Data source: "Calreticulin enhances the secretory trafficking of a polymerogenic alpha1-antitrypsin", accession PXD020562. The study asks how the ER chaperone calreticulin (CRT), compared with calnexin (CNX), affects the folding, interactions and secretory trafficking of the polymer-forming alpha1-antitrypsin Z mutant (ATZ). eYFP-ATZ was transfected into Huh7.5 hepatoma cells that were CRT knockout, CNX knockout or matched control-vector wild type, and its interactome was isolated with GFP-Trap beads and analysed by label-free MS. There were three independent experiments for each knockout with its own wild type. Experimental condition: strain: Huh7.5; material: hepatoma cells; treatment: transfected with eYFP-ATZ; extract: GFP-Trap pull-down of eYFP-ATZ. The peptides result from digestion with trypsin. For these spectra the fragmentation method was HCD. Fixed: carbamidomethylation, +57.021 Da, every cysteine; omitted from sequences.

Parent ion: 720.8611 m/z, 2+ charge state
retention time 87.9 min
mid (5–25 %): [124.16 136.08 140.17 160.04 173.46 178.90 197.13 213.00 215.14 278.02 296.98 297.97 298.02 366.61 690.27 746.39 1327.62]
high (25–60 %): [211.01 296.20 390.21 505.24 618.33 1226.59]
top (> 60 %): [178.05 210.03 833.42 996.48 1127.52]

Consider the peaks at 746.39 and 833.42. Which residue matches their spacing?
The separation is 87.03, consistent with serine (S) at residue mass 87.03.

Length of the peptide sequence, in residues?
Peptide length = 13 residues.

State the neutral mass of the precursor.
With 1.00728 as the proton mass, (m/z − 1.00728) × 2 = 1439.708 Da.

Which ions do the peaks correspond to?
  390.21 y4
  505.24 y5
  618.33 y6
  746.39 y7
  833.42 y8
  996.48 y9
  1127.52 y10
  1226.59 y11
  215.14 b2
  197.13 b2-H2O
  296.20 b3-H2O
  136.08 imm(Y)

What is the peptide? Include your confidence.
LTVMYSQIN(deam)GASR (confident)

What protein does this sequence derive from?
E3 ubiquitin/ISG15 ligase TRIM25 (TRIM25, Q14258), residues 206 to 218.

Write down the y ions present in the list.
y4, y5, y6, y7, y8, y9, y10 and y11.